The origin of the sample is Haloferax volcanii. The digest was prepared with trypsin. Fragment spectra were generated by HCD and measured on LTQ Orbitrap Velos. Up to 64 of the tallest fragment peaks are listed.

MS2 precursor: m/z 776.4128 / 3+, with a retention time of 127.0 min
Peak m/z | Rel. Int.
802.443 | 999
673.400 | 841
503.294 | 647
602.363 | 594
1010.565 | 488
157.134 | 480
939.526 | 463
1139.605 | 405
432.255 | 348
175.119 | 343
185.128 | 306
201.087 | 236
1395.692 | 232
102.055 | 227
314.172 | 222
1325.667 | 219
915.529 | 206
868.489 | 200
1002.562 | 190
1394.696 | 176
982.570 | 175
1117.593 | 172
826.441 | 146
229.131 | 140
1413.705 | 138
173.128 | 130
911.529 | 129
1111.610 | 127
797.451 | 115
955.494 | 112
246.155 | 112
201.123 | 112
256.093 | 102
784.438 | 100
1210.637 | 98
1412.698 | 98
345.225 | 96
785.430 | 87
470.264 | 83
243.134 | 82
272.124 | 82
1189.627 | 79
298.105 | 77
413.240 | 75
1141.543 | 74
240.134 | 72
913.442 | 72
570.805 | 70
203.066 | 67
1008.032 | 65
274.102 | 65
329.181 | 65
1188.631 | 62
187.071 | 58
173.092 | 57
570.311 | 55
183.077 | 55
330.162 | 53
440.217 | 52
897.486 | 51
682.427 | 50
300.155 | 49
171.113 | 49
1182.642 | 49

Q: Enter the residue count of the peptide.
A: Its length is 23 residues.

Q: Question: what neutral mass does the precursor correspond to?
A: Using (m/z − 1.00728) × 3, the mass is 2326.217 Da.

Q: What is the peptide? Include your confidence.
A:
#1 ALEVLRDAAAEADSLEAVASVAR (prob. 99%)

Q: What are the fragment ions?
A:
* 802.443 = y(8)
* 673.400 = y(7)
* 503.294 = y(5)
* 602.363 = y(6)
* 1010.565 = b(10)
* 157.134 = a(2)
* 939.526 = b(9)
* 1139.605 = b(11)
* 432.255 = y(4)
* 175.119 = y(1)
* 185.128 = b(2)
* 201.087 = int. AE
* 1395.692 = b(14)-H2O iso1
* 102.055 = imm E
* 314.172 = b(3)
* 1325.667 = b(13)
* 915.529 = y(9)
* 868.489 = b(8)
* 1002.562 = y(10)
* 1394.696 = b(14)-H2O
* 982.570 = a(10)
* 1117.593 = y(11)
* 229.131 = y(2)-NH3
* 1413.705 = b(14) iso1
* 173.128 = int. SL-CO
* 911.529 = a(9)
* 1111.610 = a(11)
* 797.451 = b(7)
* 246.155 = y(2)
* 201.123 = int. SL
* 256.093 = int. ADS-H2O
* 784.438 = y(8)-H2O
* 1210.637 = b(12)
* 1412.698 = b(14)
* 345.225 = y(3)
* 470.264 = b(9)(2+)
* 243.134 = int. LE
* 272.124 = int. AAE
* 1189.627 = y(12) iso1
* 413.240 = b(4)
* 203.066 = int. DS
* 274.102 = int. ADS
* 329.181 = int. AVAS
* 1188.631 = y(12)
* 187.071 = int. DA
* 173.092 = int. AE-CO
* 570.311 = b(11)(2+)
* 183.077 = int. AE-H2O
* 682.427 = b(6)
* 300.155 = int. EAV
* 171.113 = int. AV
* 1182.642 = a(12)

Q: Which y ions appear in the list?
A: y1, y2, y3, y4, y5, y6, y7, y8, y9, y10, y11 and y12.

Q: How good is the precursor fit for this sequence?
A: Since the calculated m/z is 776.4116, the error works out to +1.6 ppm.

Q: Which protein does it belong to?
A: NUDIX domain-containing protein (JK351_12485, A0A8T5C3S2), residues 151 to 173 (shared; other genes: 3).

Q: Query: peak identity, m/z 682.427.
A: The signal at m/z 682.427 corresponds to b(6), namely the first 6 residues (ALEVLR), charge 1+.